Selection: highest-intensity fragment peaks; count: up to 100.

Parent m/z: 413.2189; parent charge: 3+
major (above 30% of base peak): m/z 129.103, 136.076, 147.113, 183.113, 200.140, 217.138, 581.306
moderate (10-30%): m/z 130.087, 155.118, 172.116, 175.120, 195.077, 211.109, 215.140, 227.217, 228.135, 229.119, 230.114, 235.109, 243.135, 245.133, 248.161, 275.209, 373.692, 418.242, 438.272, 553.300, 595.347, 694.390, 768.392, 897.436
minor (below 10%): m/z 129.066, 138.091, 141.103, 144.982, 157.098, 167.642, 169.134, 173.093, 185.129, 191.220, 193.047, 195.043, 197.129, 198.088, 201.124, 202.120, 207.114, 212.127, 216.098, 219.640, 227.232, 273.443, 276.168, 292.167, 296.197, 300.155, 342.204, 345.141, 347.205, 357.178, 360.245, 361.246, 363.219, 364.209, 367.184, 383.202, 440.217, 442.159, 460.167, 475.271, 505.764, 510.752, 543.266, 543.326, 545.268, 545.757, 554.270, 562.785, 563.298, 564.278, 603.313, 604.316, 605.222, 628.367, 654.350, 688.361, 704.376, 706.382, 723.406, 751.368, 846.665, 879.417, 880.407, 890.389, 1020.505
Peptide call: LNLENTDYKK
Match confidence: almost certain, 99%
Other possibilities: none in contention
Mods: none | Elemental formula: C54H88N14O19 | Protein's organism: Danio rerio | Stretches of unproven order: none
Assigned peaks: {"y1": 147.113, "y2": 275.209, "y3": 438.272, "y3++": 219.640, "y4": 553.300, "y5": 654.350, "y6": 768.392, "y7": 897.436, "y8++": 505.764, "y9++": 562.785, "b2": 228.135, "y1-H2O": 129.103, "y1-NH3": 130.087, "y6-NH3": 751.368, "y7-H2O": 879.417, "y7-NH3": 880.407, "y7-H2O++": 440.217, "y9-NH3++": 554.270, "b2-NH3": 211.109, "a2": 200.140, "internal-ENT": 345.141, "internal-NLE": 357.178, "internal-ENTD": 460.167, "imm Y": 136.076}

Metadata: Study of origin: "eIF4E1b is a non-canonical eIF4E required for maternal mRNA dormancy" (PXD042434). The sample was obtained from Danio rerio. Anti-GFP agarose immunoprecipitation from oocyte or embryo lysates, on-bead tryptic digestion; nanoLC (PepMap C18, 120 min gradient) on Orbitrap Exploris 480 or Orbitrap Eclipse with FAIMS, data-dependent acquisition. The proteins underwent trypsin digestion. Spectra were acquired by HCD fragmentation.